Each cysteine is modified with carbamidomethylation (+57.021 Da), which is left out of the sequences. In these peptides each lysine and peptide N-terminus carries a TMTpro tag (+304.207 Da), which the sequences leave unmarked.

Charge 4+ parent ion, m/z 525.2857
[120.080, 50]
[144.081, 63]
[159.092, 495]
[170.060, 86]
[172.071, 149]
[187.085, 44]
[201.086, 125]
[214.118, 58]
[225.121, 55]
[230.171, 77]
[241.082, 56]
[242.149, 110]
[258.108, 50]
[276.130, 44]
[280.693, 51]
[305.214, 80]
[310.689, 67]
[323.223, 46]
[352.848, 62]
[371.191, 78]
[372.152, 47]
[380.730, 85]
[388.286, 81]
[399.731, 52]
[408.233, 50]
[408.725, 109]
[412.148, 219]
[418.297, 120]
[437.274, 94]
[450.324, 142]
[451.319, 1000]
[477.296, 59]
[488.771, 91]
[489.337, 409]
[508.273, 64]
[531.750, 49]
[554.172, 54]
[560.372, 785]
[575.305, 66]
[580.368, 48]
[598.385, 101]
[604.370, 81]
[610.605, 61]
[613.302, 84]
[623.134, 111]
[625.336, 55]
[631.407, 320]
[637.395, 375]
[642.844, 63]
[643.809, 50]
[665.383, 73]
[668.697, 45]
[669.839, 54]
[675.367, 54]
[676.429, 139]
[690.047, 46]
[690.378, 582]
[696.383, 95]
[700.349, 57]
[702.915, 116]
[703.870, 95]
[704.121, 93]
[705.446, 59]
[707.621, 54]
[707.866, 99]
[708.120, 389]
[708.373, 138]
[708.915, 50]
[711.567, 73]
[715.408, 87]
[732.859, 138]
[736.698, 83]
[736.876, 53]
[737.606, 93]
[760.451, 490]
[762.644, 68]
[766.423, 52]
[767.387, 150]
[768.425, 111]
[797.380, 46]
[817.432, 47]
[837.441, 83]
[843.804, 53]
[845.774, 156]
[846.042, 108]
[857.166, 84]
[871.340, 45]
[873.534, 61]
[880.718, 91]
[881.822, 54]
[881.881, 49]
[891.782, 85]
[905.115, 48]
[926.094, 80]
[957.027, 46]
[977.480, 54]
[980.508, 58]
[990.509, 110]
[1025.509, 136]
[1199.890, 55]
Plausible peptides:
1. LAAAELQENGCWK (99%)
Modified residues: only the fixed ones
Calculated monoisotopic mass: 2097.1174 Da
Mass error: -1.8 ppm
Cleavages seen: 8 of 12
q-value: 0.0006
Protein match: Glucose 1,6-bisphosphate synthase (PGM2L1, Q6PCE3)
Protein positions: 338-350
Observed mass: 2097.114 Da
Order not fixed by the main ion series: Q7-C11
Fragment ions: 451.319 [y1]; 637.395 [y2]; 613.302 [y7^2+]; 669.839 [y8^2+]; 418.297 [b1]; 489.337 [b2]; 560.372 [b3]; 631.407 [b4]; 760.451 [b5]; 873.534 [b6]; 310.689 [y2-NH3^2+]; 214.118 [internal AAA]; 371.191 [internal ELQ]; 372.152 [internal QEN]; 159.092 [imm(W)]; 305.214 [whole tag]

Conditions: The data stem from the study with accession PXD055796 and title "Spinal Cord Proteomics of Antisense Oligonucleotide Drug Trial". The sample was obtained from Homo sapiens. Sample conditions: run type: fraction series; material: spinal cord tissue; extract: high-pH reversed-phase peptide fraction; fraction: 86. Proteins were digested with trypsin. Recorded with HCD fragmentation (instrument: Orbitrap Astral).